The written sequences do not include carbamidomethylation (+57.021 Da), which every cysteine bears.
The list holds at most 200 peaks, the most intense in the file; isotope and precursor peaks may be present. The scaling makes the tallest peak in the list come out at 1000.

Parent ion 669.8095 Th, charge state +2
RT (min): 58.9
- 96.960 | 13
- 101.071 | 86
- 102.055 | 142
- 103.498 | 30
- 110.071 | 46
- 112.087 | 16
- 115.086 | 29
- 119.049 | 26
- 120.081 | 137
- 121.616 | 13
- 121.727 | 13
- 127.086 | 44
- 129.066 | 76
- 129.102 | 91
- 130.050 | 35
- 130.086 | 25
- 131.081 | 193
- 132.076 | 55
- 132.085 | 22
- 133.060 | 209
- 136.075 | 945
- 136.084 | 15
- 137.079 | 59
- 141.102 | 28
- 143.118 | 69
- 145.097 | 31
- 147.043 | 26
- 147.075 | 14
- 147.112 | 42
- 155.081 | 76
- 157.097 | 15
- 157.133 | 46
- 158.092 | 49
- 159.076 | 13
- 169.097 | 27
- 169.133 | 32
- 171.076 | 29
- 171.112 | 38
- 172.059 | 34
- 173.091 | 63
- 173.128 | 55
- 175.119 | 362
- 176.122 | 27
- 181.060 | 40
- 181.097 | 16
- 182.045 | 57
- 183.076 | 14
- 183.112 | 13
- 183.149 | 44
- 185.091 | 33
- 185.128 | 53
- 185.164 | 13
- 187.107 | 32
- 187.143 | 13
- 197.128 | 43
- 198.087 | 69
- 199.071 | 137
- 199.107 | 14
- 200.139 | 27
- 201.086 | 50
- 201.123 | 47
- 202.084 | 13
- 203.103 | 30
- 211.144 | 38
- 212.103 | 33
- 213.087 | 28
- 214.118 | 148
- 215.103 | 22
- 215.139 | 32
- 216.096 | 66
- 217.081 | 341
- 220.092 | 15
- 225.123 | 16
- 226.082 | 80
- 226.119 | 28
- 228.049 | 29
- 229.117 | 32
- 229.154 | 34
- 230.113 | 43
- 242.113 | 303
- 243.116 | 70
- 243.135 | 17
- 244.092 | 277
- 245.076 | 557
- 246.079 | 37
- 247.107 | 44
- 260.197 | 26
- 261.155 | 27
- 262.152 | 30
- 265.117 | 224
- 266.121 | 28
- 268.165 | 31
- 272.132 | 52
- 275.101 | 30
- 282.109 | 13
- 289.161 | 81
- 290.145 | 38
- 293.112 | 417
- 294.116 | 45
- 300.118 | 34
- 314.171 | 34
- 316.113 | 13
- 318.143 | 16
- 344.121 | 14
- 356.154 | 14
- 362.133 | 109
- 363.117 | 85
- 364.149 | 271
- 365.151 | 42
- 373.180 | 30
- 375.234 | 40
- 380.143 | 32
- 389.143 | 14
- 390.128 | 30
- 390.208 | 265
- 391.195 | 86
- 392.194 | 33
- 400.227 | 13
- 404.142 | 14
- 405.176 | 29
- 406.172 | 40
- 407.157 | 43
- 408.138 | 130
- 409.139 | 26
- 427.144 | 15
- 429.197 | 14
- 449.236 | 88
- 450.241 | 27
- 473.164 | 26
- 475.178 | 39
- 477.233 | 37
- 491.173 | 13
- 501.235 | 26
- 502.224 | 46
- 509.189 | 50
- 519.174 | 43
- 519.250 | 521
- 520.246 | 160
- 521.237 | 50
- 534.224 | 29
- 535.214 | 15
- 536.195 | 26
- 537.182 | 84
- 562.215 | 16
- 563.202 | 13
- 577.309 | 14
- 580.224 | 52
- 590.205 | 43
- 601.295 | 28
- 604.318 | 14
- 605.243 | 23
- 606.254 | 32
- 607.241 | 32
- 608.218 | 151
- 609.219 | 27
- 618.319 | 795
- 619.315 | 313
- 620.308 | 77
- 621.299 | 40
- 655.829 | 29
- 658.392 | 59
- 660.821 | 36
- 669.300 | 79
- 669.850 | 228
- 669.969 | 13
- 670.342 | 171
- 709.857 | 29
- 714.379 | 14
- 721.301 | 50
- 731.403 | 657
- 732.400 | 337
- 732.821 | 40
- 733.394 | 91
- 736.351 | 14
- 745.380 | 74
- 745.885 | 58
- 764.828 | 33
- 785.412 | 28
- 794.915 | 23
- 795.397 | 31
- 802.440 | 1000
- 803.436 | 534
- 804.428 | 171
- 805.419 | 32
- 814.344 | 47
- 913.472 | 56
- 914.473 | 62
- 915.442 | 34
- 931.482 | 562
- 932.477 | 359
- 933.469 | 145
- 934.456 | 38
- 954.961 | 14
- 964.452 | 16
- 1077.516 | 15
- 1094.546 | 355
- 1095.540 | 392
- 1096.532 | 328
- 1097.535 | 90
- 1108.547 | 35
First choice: N[+0.9840]Q[+0.9840]YEALVETNR, probability 0.99
PTMs: deamidation on N1 and deamidation on Q2; Calculated mass: 1337.6099 Da; Cleavages seen: 9 of 10; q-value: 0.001; Organism: Homo sapiens; Precursor neutral mass: 1337.604 Da; Stretches of unproven order: N1-Q2
Marked peaks:
m/z 102.055: imm. E
m/z 112.087: imm. R-NH3
m/z 136.075: imm. Y
m/z 137.079: imm. Y isotope
m/z 157.133: internal-AL-CO
m/z 158.092: y1-NH3+
m/z 173.091: internal-EA-CO
m/z 175.119: y1+
m/z 176.122: y1+ isotope
m/z 183.076: internal-EA-H2O
m/z 185.128: internal-AL
m/z 198.087: internal-TN-H2O
m/z 201.086: internal-EA
m/z 201.123: internal-VE-CO
m/z 216.096: internal-TN
m/z 217.081: a2+
m/z 228.049: b2-NH3+
m/z 229.117: internal-VE
m/z 245.076: b2+
m/z 246.079: b2+ isotope
m/z 265.117: internal-Q[+0.9840]Y-CO
m/z 266.121: internal-Q[+0.9840]Y-CO isotope
m/z 272.132: y2-NH3+
m/z 289.161: y2+
m/z 293.112: internal-Q[+0.9840]Y
m/z 294.116: internal-Q[+0.9840]Y isotope
m/z 314.171: internal-EAL
m/z 364.149: internal-YEA
m/z 365.151: internal-YEA isotope
m/z 373.180: y3-NH3+
m/z 380.143: a3+
m/z 390.128: b3-H2O+
m/z 390.208: y3+
m/z 408.138: b3+
m/z 409.139: b3+ isotope
m/z 477.233: internal-YEAL
m/z 501.235: y4-H2O+
m/z 502.224: y4-NH3+
m/z 509.189: a4+
m/z 519.174: b4-H2O+
m/z 519.250: y4+
m/z 537.182: b4+
m/z 580.224: a5+
m/z 590.205: b5-H2O+
m/z 601.295: y5-NH3+
m/z 608.218: b5+
m/z 609.219: b5+ isotope
m/z 618.319: y5+
m/z 714.379: y6-NH3+
m/z 721.301: b6+
m/z 731.403: y6+
m/z 732.400: y6+ isotope
m/z 785.412: y7-NH3+
m/z 802.440: y7+
m/z 803.436: y7+ isotope
m/z 913.472: y8-H2O+
m/z 914.473: y8-H2O+ isotope
m/z 931.482: y8+
m/z 932.477: y8+ isotope
m/z 1077.516: y9-NH3+
m/z 1094.546: y9+
m/z 1095.540: y9+ isotope

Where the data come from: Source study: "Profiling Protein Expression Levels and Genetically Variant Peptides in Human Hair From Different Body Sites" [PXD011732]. Organism(s): Homo sapiens. The peptides result from digestion with trypsin. Mass spectrometer Q Exactive, fragmentation HCD.